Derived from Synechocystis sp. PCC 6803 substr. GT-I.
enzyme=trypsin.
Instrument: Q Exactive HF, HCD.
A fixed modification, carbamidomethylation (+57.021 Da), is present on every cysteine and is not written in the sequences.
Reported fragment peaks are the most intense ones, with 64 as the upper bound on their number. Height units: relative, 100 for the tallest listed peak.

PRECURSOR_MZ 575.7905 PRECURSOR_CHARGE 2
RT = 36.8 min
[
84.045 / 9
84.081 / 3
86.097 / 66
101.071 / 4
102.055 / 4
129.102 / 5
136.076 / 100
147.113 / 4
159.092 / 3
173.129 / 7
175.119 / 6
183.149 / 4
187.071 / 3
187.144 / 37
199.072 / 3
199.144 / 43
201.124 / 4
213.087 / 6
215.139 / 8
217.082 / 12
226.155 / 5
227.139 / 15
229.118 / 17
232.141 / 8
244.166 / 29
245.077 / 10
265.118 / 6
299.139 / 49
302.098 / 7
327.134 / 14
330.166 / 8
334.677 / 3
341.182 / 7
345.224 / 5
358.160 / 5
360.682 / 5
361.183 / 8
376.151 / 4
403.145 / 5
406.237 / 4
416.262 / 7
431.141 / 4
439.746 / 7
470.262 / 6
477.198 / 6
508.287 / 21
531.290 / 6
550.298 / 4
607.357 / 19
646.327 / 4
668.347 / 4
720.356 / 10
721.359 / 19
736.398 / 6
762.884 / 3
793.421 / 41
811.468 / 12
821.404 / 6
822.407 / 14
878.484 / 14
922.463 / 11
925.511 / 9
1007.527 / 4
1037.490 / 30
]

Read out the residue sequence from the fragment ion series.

The precursor at m/z 575.7905 with charge 2+ has a neutral mass of 1149.566 Da.

We read the y series from the C-terminus, starting from water plus a proton (19.018):
y1 175.119: +156.101 = R
y2 232.141: +57.022 = G
y3 345.224: +113.083 = L/I
y4 508.287: +163.063 = Y
y5 607.357: +99.070 = V
y6 736.398: +129.041 = E
y7 793.421: +57.023 = G
y8 922.463: +129.042 = E
y9 1037.490: +115.027 = a gap consistent with D
Gap between the last y ion and the whole peptide (MH+): 113.08 = L/I

Starting from a proton (1.007), the b series reads from the N-terminus:
b2 229.118: +228.111 = possibly D + L/I, or E + V, or M + P (order not shown)
b3 358.160: +129.042 = E

Result: L<115.027>EGEVYLGR, incomplete where a mass is shown. L is written for L/I.

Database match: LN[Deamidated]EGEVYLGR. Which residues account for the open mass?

115.027 = N[Deamidated] (calculated 115.027)
Total: 1149.567 Da calculated, 1149.566 Da from the precursor.

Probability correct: 0.99
Peak identities:
| m/z | ion |
|---|---|
| 175.119 | y1+ |
| 232.141 | y2+ |
| 345.224 | y3+ |
| 508.287 | y4+ |
| 607.357 | y5+ |
| 736.398 | y6+ |
| 793.421 | y7+ |
| 922.463 | y8+ |
| 1037.490 | y9+ |
| 229.118 | b2+ |
| 358.160 | b3+ |
| 201.124 | a2+ |
| 330.166 | a3+ |
| 187.071 | internal-EG |
| 217.082 | internal-N[Deamidated]E-CO |
| 245.077 | internal-N[Deamidated]E |
| 302.098 | internal-N[Deamidated]EG |
| 431.141 | internal-N[Deamidated]EGE |
| 84.045 | imm E-H2O |
| 86.097 | imm L/I |
| 102.055 | imm E |
| 136.076 | imm Y |